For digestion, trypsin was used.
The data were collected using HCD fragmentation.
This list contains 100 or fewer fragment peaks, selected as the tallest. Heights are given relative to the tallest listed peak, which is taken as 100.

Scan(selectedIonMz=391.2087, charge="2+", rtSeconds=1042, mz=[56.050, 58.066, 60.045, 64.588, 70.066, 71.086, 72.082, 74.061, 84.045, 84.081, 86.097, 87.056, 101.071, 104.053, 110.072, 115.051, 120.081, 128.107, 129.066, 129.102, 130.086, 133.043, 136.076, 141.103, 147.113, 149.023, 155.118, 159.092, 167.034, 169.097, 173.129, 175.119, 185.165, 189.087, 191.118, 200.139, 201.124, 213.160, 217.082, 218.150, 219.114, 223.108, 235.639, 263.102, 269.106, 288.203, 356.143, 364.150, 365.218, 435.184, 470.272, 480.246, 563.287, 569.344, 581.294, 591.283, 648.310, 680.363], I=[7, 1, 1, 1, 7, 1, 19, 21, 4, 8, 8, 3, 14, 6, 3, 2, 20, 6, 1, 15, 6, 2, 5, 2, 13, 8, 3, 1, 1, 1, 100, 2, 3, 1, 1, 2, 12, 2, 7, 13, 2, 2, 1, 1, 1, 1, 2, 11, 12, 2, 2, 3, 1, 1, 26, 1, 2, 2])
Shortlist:
1. TVTDFAK (99%)
Modifications: none; Elemental formula: C35H56N8O12; Calculated monoisotopic mass: 780.4018 Da; Backbone bonds with an ion: 6 of 6; Neutral mass: 780.403 Da
Matched peaks: 72.082 = imm V | 74.061 = a1 | 84.081 = imm K-17 | 120.081 = imm F | 129.102 = y1-18 | 130.086 = y1-17 | 147.113 = y1 | 173.129 = a2 | 189.087 = internal-TD-28 | 191.118 = internal-FA-28 | 200.139 = y2-18 | 201.124 = b2 | 217.082 = internal-TD | 218.150 = y2 | 219.114 = internal-FA | 263.102 = internal-DF | 364.150 = internal-TDF | 365.218 = y3 | 480.246 = y4 | 563.287 = y5-18 | 581.294 = y5 | 680.363 = y6